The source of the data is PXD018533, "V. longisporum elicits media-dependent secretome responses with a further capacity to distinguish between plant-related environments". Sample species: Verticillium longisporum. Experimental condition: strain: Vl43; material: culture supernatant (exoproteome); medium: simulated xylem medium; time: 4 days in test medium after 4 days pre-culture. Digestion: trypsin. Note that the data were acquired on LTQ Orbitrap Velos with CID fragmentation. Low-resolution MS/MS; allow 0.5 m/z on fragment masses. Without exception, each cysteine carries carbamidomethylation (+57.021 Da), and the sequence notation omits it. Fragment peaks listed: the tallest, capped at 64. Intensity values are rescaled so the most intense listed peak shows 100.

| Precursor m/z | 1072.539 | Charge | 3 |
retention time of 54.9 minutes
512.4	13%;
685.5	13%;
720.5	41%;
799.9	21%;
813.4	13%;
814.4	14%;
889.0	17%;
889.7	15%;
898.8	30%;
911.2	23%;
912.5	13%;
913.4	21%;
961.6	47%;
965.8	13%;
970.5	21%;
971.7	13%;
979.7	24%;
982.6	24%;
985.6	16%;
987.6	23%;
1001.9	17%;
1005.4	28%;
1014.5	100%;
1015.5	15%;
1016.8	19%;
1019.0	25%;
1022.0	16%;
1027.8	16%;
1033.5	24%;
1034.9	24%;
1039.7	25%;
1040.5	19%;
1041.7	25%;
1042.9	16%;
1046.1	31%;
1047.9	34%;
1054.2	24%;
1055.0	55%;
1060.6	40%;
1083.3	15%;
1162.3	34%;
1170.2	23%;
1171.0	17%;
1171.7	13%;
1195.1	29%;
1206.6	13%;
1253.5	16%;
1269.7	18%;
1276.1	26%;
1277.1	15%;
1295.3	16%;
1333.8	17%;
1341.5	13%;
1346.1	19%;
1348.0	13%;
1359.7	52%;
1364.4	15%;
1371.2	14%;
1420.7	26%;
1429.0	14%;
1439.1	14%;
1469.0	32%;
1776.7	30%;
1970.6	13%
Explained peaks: y14²⁺ = 720.5, y16²⁺ = 799.9, b17²⁺ = 889.0, y18²⁺ = 898.8, y20-H2O²⁺ = 961.6, y20²⁺ = 970.5, a9 = 1005.4, y9 = 1014.5, y9 iso1 = 1015.5, y21²⁺ = 1027.8, b9 = 1033.5, b10 = 1162.3, b24²⁺ = 1206.6, y25²⁺ = 1295.3, y26²⁺ = 1359.7, b27²⁺ = 1371.2, b13 = 1420.7, b29-H2O²⁺ = 1469.0, b17 = 1776.7
Sequences that fit: {"N[Deamidated]GIVIEQDYENGSPTGTPTAGVPITDLTINK": "85%"}
Modifications: deamidation on N1
Explained intensity: 39%
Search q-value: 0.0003
Neutral mass: 3214.595 Da
Stretches of unproven order: N1-I5, Q7-Y9, G12-S13, P14-T15, G16-T17, P18-V22, P23-I24, T25-L27, T28-K31